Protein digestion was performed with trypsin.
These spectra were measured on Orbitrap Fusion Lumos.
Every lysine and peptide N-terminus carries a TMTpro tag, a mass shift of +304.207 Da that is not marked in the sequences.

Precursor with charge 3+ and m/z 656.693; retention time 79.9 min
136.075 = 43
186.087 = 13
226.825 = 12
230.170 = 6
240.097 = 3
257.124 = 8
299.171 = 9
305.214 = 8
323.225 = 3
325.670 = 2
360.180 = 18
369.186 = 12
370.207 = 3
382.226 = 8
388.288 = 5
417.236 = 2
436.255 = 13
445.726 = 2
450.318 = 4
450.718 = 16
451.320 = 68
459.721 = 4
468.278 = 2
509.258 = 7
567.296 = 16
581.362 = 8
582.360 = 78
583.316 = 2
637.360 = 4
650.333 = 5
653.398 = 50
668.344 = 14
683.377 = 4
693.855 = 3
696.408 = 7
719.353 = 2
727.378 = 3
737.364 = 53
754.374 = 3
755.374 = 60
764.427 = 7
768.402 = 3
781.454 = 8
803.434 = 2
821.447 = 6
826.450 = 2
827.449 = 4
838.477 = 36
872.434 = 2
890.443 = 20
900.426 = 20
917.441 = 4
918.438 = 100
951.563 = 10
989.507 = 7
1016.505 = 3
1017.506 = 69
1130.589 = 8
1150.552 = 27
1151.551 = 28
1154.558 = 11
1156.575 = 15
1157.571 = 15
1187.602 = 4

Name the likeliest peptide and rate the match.
MMTSYVIGQAMK (secure)

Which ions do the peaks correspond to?
451.32: y1 +K
582.36: y2 +M
653.40: y3 +A
781.45: y4 +Q
838.48: y5 +G
951.56: y6 +I
436.26: b1 +M
567.30: b2 +M
668.34: b3 +T
755.37: b4 +S
918.44: b5 +Y
1017.51: b6 +V
1130.59: b7 +I
1187.60: b8 +G
764.43: y4-NH3
821.45: y5-NH3
650.33: b3-H2O
737.36: b4-H2O
900.43: b5-H2O
727.38: a4
890.44: a5
989.51: a6
186.09: internal GQ
257.12: internal GQA
299.17: internal IGQ
370.21: internal IGQA
136.08: Imm-Y
305.21: whole tag